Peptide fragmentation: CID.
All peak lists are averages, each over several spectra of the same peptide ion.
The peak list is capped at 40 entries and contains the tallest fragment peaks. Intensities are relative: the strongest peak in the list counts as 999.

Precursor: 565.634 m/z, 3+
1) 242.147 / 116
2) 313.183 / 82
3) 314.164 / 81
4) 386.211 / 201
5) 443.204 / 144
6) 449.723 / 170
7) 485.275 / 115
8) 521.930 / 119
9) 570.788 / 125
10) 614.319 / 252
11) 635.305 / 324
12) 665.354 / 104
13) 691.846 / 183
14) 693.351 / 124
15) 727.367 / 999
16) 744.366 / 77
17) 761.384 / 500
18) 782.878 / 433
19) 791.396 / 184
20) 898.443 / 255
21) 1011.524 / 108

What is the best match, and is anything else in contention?
LQAIEELHFEVPNR, probability 99%

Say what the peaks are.
  242.147 b2
  313.183 b3
  314.164 int. AIE
  386.211 y3
  443.204 int. AIEE
  449.723 y7++
  485.275 y4
  570.788 y9++
  614.319 y5
  635.305 y10++
  691.846 y11++
  727.367 y12++
  744.366 y6-NH3
  761.384 y6
  782.878 y13-NH3++
  791.396 y13++
  898.443 y7
  1011.524 y8

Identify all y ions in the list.
y3, y4, y5, y6, y7, y8, y9, y10, y11, y12 and y13.

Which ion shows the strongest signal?
At m/z 727.367 the ion is y12++, which denotes the last 12 residues (AIEELHFEVPNR), charge 2+.

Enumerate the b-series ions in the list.
b2 and b3.